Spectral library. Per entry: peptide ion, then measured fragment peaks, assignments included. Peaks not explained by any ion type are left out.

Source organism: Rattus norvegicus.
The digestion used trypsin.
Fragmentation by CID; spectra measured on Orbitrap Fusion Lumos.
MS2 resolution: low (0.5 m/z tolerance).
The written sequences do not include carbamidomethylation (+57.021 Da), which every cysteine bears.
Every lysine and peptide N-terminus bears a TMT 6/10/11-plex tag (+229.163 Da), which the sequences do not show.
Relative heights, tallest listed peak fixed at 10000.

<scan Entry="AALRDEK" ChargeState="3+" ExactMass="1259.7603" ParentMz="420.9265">
<m_z>378.9 376.2 505.3 415.0 485.3 620.3 372.2 443.4 321.3 487.3 506.2 486.3 377.2 621.3 301.2</m_z>
<abundance>10000 7649 5924 5271 4673 4216 4154 3586 3475 1448 1141 985 971 971 673</abundance>
<ann>"b5^2+" "y1" "y2" "parent-H2O^3+" "b3" "y3" "b2" "b6^2+" "b4^2+" "y2-H2O" "y2 iso1" "b3 iso1" "y1 iso1" "y3 iso1" "b1"</ann>
</scan>
Match confidence: 0.98